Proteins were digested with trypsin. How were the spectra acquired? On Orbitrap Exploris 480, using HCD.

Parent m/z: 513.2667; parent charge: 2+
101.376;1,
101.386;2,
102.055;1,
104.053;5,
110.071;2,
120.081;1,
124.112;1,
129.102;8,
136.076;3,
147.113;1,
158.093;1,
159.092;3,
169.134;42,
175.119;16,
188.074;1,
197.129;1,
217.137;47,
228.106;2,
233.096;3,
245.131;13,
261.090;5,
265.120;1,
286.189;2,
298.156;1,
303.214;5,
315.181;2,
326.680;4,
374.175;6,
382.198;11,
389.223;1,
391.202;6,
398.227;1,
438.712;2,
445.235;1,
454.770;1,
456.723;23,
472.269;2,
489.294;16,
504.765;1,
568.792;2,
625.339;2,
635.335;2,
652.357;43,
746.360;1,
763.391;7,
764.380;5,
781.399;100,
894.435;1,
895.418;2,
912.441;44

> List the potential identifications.
1. LMEYWKR [high]

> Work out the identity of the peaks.
imm(E) 102.055 | imm(M) 104.053 | imm(Y) 136.076 | y1-NH3 158.093 | imm(W) 159.092 | y1 175.119 | a2 217.137 | ME-CO internal 233.096 | b2 245.131 | ME internal 261.090 | y2-NH3 286.189 | y2 303.214 | WK internal 315.181 | y4++ 326.680 | b3 374.175 | y5-H2O++ 382.198 | y5++ 391.202 | y6++ 456.723 | y3-NH3 472.269 | y3 489.294 | y4-NH3 635.335 | y4 652.357 | y5-H2O 763.391 | y5-NH3 764.380 | y5 781.399 | y6-H2O 894.435 | y6-NH3 895.418 | y6 912.441

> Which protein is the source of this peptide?
Peptidase M16 domain protein (Amuc_0576, B2UPD6), residues 1129 to 1135.

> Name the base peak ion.
m/z: 781.399 | Ion: y5 | Description: the last 5 residues (EYWKR), charge 1+